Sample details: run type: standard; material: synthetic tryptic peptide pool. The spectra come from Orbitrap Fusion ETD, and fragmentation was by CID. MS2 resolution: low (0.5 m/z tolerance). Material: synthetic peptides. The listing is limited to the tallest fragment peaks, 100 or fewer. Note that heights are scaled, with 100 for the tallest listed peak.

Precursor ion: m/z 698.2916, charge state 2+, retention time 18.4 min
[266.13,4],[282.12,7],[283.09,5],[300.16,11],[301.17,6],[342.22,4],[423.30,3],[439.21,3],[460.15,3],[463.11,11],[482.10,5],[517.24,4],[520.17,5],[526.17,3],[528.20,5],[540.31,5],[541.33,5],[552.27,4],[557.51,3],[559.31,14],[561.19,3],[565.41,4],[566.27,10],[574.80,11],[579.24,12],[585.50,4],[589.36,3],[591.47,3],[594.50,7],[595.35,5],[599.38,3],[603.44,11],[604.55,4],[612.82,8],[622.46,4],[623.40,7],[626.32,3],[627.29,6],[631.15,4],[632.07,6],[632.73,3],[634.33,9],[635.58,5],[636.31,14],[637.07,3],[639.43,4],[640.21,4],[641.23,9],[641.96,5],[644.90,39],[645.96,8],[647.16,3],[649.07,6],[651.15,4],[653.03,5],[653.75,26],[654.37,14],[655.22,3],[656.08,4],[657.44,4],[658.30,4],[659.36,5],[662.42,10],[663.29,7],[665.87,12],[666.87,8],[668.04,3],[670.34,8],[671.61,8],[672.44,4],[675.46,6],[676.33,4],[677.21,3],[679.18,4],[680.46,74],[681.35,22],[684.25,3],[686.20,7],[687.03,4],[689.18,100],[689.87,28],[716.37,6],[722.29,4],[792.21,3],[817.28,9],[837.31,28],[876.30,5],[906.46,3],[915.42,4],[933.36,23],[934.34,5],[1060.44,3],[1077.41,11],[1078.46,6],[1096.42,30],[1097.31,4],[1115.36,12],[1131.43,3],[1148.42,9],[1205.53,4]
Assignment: NGQYGC[+57.0215]HPYAGTA [almost certain]
Elemental formula: C59H82N18O20S
Calculated mass: 1394.5673 Da
Precursor error: +0.9 ppm
Intensity explained: 41%
Backbone bonds with an ion: 12 of 12
Precursor neutral mass: 1394.569 Da
Order taken from the database: none
Ions assigned: 282.12 is b3-H2O; 300.16 is b3; 463.11 is b4; 482.10 is y5; 520.17 is b5; 574.80 is b10^2; 579.24 is y6; 603.44 is b11^2; 612.82 is y11^2; 641.23 is y12^2; 644.90 is b12-H2O^2; 653.75 is b12^2; 689.18 is precursor-H2O^2; 716.37 is y7; 817.28 is b7; 876.30 is y8; 915.42 is y9-H2O; 933.36 is y9; 934.34 is y9 isotope; 1060.44 is b9-NH3; 1077.41 is b9; 1096.42 is y10; 1097.31 is y10 isotope; 1131.43 is b10-NH3; 1148.42 is b10; 1205.53 is b11